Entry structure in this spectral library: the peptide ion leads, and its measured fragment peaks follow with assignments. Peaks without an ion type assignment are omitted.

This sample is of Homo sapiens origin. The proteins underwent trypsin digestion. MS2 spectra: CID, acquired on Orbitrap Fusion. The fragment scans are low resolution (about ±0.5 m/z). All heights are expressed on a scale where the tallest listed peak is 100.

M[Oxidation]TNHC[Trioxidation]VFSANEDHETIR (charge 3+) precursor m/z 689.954
(507.36,20) = y8(2+)
(518.22,5) = y4
(542.88,35) = y9(2+)
(586.20,69) = y10(2+)
(607.51,10) = y15(3+)
(651.20,17) = b5
(652.11,5) = b5 isotope
(659.88,100) = y11(2+)
(683.96,31) = precursor-H2O(3+)
(709.46,21) = y12(2+)
(732.19,8) = b6-H2O
(750.22,10) = b6
(770.27,5) = y6
(784.89,10) = y13(2+)
(853.37,5) = y14(2+)
(879.20,11) = b7-H2O
(897.23,14) = b7
(898.28,4) = b7 isotope
(899.34,5) = y7
(910.52,33) = y15(2+)
(984.24,5) = b8
Conf.: 90%